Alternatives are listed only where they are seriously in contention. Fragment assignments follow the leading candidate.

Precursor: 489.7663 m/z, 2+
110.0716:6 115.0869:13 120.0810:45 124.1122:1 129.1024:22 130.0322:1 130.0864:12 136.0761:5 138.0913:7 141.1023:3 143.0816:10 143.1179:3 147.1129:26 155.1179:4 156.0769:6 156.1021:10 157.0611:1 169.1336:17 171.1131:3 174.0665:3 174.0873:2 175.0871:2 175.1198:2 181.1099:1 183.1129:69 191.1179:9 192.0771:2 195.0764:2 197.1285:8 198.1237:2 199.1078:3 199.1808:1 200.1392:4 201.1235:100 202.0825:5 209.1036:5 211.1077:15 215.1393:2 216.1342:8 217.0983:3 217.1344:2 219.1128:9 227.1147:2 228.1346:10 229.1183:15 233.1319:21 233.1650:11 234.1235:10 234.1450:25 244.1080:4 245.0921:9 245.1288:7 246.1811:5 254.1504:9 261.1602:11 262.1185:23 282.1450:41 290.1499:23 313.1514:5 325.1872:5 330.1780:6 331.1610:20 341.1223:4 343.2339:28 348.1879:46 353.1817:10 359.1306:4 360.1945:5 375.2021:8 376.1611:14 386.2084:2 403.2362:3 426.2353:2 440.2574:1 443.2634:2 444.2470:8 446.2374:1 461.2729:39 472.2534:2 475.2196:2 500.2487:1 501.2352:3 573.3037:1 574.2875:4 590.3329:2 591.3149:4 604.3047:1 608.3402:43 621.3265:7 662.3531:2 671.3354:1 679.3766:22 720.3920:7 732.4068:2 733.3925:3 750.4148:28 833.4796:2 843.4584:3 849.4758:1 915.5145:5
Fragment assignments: y1 147.1129, y2 234.1450, y3 348.1879, y4 461.2729, y5 608.3402, y6 679.3766, y7 750.4148, y8 849.4758, b2 229.1183, y1-H2O 129.1024, y1-NH3 130.0864, y2-H2O 216.1342, y3-H2O 330.1780, y3-NH3 331.1610, y4-H2O 443.2634, y4-NH3 444.2470, y5-H2O 590.3329, y5-NH3 591.3149, y6-NH3 662.3531, y7-H2O 732.4068, y7-NH3 733.3925, b2-H2O 211.1077, b3-H2O 282.1450, b4-H2O 353.1817, b5-H2O 500.2487, a2 201.1235, internal-AA-CO 115.0869, internal-AA 143.0816, internal-VA-CO 143.1179, internal-VA 171.1131, internal-NS-CO 174.0873, internal-AF-CO 191.1179, internal-LN-CO 200.1392, internal-NS 202.0825, internal-AF 219.1128, internal-LN 228.1346, internal-FL-CO 233.1650, internal-FL 261.1602, internal-AAF 290.1499, internal-FLN 375.2021, internal-AAFL 403.2362, internal-AFLN 446.2374, immonium F 120.0810
Peptide: EVAAFLNSK
ID confidence: 0.99
Other contenders: none close
Modified residues: none | Theoretical neutral mass: 977.5182 Da | Matched intensity: 65% | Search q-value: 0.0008 | Measured neutral mass: 977.518 Da | Order taken from the database: none

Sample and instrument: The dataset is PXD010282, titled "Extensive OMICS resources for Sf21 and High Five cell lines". The study's record names Spodoptera frugiperda and Trichoplusia ni. The sample: strain: Sf21; material: cells; extract: tryptic peptides, high pH reversed-phase prefractionated; method: MaxQuant Andromeda peak list, HCD FTMS. The proteins were cleaved with trypsin. Fragment peaks have been charge-reduced to 1+ wherever their charge could be determined.